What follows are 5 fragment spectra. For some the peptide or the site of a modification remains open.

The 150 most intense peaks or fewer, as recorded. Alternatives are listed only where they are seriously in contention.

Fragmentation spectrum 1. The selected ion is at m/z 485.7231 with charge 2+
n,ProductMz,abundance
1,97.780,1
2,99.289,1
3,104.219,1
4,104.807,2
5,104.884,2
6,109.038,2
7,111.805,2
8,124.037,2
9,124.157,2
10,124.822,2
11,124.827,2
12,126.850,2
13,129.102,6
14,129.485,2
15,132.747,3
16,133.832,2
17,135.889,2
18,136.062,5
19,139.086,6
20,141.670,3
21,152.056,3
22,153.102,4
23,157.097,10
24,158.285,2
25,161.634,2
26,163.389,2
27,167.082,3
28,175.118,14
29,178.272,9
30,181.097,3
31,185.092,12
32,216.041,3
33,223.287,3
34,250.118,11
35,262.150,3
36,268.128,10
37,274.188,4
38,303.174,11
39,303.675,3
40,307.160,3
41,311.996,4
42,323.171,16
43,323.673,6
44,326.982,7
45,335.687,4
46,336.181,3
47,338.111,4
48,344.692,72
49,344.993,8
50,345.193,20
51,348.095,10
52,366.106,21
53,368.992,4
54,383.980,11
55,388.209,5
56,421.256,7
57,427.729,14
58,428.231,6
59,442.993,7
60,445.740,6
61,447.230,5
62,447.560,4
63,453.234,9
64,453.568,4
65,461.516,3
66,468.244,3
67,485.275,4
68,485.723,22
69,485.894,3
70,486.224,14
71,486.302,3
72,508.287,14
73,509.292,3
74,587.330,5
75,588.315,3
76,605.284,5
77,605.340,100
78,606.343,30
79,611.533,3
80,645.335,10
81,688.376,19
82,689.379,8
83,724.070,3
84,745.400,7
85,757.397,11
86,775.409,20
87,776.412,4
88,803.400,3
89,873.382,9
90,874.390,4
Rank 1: PST(+79.97)PSFVR
Conf.: 0.98
Other candidates: none in contention
Elemental formula: C40H64N11O15P
Calculated mass: 969.4321 Da
Assigned peaks:
175.118,y1
274.188,y2
421.256,y3
508.287,y4
605.340,y5
303.174,y5²⁺
873.382,y7
185.092,b2
366.106,b3
587.330,y5-H2O
588.315,y5-NH3
688.376,y6-H3PO4
344.692,y6-H3PO4²⁺
775.409,y7-H3PO4
388.209,y7-H3PO4²⁺
167.082,b2-H2O
268.128,b3-H3PO4
348.095,b3-H2O
157.097,a2
338.111,a3
485.723,prec²⁺
303.675,y5²⁺ 13C
345.193,y6-H3PO4²⁺ 13C
486.224,prec²⁺ 13C
509.292,y4 13C
606.343,y5 13C
689.379,y6-H3PO4 13C
776.412,y7-H3PO4 13C
874.390,y7 13C

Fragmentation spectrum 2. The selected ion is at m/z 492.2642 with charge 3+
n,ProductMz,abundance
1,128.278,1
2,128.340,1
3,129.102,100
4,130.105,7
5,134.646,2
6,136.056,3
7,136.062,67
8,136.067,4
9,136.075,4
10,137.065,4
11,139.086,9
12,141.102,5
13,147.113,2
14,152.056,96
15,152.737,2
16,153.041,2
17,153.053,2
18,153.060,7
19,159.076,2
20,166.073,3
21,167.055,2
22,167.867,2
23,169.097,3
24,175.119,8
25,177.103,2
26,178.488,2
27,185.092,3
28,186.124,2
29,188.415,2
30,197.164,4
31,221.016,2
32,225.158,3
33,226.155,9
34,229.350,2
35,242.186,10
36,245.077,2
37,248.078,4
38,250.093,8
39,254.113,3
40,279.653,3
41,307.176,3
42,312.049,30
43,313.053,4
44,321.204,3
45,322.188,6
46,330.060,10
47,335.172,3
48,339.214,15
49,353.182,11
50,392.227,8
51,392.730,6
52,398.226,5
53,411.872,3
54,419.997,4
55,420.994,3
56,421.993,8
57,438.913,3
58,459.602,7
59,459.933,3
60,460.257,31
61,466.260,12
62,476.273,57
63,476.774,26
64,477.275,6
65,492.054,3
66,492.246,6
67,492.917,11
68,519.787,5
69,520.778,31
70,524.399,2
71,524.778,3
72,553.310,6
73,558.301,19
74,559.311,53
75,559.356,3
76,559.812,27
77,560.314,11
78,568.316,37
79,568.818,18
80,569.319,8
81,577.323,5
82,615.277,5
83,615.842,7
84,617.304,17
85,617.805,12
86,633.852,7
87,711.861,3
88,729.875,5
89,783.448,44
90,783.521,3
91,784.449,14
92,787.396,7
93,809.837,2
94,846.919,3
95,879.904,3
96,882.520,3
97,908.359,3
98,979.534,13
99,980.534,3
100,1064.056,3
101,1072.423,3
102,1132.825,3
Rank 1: LKPSS(+79.97)VPKPSQAR
Conf.: 0.80
Other candidates: LKPS(+79.97)SVPKPSQAR 0.20
The fragments leave the site open.
Assigned peaks (best match):
175.119,y1
558.301,y5
279.653,y5²⁺
783.448,y7
392.227,y7²⁺
882.520,y8
617.304,y11²⁺
411.872,y11³⁺
242.186,b2
476.273,y9-H3PO4²⁺
519.787,y10-H3PO4²⁺
568.316,y11-H3PO4²⁺
225.158,b2-NH3
459.602,prec-H3PO4³⁺
392.730,y7²⁺ 13C
459.933,prec-H3PO4³⁺ 13C
476.774,y9-H3PO4²⁺ 13C
477.275,y9-H3PO4²⁺ 13C2
568.818,y11-H3PO4²⁺ 13C
569.319,y11-H3PO4²⁺ 13C2
617.805,y11²⁺ 13C
784.449,y7 13C

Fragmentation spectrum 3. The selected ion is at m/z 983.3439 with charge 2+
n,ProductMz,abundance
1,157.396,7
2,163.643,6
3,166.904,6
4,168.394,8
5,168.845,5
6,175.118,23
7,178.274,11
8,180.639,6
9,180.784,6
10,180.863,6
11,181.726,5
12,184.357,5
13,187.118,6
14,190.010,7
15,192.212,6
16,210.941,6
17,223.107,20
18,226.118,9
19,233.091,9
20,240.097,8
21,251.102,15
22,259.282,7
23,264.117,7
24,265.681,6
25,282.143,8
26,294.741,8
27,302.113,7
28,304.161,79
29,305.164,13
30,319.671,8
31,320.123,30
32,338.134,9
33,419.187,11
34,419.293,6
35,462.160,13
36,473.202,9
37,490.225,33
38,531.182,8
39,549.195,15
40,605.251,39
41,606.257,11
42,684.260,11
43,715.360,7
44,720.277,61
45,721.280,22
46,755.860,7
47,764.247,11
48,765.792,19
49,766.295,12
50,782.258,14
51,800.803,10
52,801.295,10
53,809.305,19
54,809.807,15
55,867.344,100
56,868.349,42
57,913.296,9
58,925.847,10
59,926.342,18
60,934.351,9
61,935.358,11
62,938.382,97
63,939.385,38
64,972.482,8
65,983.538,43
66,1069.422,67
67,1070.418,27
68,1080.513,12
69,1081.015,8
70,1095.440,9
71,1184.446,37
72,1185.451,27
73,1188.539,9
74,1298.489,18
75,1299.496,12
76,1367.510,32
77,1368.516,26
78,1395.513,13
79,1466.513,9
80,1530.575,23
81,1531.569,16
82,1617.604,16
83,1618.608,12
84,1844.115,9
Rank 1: YSSYS(+79.97)NDMAFDDADER
Conf.: 0.99
Other candidates: none in contention
Elemental formula: C78H109N20O36PS
Calculated mass: 1964.6772 Da
Assigned peaks:
175.118,y1
304.161,y2
419.187,y3
490.225,y4
605.251,y5
720.277,y6
867.344,y7
938.382,y8
1069.422,y9
1184.446,y10
1298.489,y11
251.102,b2
338.134,b3
473.202,y4-NH3
1367.510,y12-H3PO4
1530.575,y13-H3PO4
765.792,y13-H3PO4²⁺
1617.604,y14-H3PO4
809.305,y14-H3PO4²⁺
233.091,b2-H2O
320.123,b3-H2O
684.260,b6-H3PO4
223.107,a2
934.351,prec-H3PO4²⁺
305.164,y2 13C
606.257,y5 13C
721.280,y6 13C
766.295,y13-H3PO4²⁺ 13C
809.807,y14-H3PO4²⁺ 13C
868.349,y7 13C
939.385,y8 13C
1070.418,y9 13C
1185.451,y10 13C
1299.496,y11 13C
1368.516,y12-H3PO4 13C
1531.569,y13-H3PO4 13C
1618.608,y14-H3PO4 13C

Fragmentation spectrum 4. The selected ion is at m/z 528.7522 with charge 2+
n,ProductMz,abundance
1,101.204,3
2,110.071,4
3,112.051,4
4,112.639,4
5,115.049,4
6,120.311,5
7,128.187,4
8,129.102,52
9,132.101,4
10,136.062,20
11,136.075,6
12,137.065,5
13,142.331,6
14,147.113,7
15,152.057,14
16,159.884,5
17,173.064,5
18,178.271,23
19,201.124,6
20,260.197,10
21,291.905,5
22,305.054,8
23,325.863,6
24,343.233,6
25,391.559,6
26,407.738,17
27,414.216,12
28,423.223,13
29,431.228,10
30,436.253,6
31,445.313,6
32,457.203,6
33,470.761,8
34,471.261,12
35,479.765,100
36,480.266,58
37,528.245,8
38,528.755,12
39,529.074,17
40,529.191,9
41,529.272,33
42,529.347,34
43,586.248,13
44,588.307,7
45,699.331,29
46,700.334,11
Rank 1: unknown

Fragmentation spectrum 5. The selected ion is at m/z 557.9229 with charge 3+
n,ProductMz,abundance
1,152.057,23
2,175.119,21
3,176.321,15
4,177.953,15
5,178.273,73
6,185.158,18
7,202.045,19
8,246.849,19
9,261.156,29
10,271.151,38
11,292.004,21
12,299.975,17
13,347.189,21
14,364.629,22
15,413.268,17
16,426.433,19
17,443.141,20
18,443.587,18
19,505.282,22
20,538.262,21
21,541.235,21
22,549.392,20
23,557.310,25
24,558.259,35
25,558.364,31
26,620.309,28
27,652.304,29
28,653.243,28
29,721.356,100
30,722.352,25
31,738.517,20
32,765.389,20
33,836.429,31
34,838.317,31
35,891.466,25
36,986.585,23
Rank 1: RNS(+79.97)TNQGLTDMINK
Conf.: 0.70
Other candidates: RNST(+79.97)NQGLTDMINK 0.25
The fragments leave the site open.
Assigned peaks (best match):
261.156,y2
505.282,y4
620.309,y5
721.356,y6
891.466,y8
271.151,b2
653.243,b5
838.317,b7
722.352,y6 13C

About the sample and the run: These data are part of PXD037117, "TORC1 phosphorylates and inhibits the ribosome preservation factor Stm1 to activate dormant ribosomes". The study covers Saccharomyces cerevisiae and Homo sapiens. The peptides were measured on Orbitrap Fusion Lumos.